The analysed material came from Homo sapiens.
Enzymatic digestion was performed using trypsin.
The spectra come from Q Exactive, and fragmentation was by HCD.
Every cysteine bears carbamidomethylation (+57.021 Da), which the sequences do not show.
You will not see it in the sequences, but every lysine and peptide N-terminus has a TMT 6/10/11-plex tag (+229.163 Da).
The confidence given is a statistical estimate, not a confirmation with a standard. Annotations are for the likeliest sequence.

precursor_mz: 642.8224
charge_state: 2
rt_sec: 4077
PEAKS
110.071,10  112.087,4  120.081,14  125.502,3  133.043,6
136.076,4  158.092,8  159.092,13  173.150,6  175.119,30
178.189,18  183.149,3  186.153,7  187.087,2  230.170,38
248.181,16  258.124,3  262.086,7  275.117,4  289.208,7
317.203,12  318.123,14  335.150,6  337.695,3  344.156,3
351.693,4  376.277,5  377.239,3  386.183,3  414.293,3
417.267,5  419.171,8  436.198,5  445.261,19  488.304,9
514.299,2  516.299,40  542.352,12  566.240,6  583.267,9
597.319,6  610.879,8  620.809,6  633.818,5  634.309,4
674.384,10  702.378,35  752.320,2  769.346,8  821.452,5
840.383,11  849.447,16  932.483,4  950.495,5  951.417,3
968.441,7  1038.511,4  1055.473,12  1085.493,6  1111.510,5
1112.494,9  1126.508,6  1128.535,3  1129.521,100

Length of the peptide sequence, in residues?
Residues: 8.

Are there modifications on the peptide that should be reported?
No modification to report.

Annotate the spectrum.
{"y1": 175.119, "y2": 335.150, "y3": 436.198, "y4": 583.267, "y5": 769.346, "y6": 840.383, "y7": 968.441, "b1": 317.203, "b2": 445.261, "b3": 516.299, "b4": 702.378, "b5": 849.447, "b6": 950.495, "y1-NH3": 158.092, "y2-NH3": 318.123, "y3-NH3": 419.171, "y4-NH3": 566.240, "y5-NH3": 752.320, "y7-NH3": 951.417, "b6-H2O": 932.483, "a1": 289.208, "a2": 417.267, "a3": 488.304, "a4": 674.384, "a5": 821.452, "precursor-H2O^2+": 633.818, "precursor-NH3^2+": 634.309, "internal-AW": 258.124, "internal-TC": 262.086, "internal-QAW": 386.183, "immonium R-NH3": 112.087, "immonium F": 120.081, "immonium C(cam)": 133.043, "immonium W": 159.092, "tag ion": 230.170}

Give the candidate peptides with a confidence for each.
1) SQAWFTCR (99%)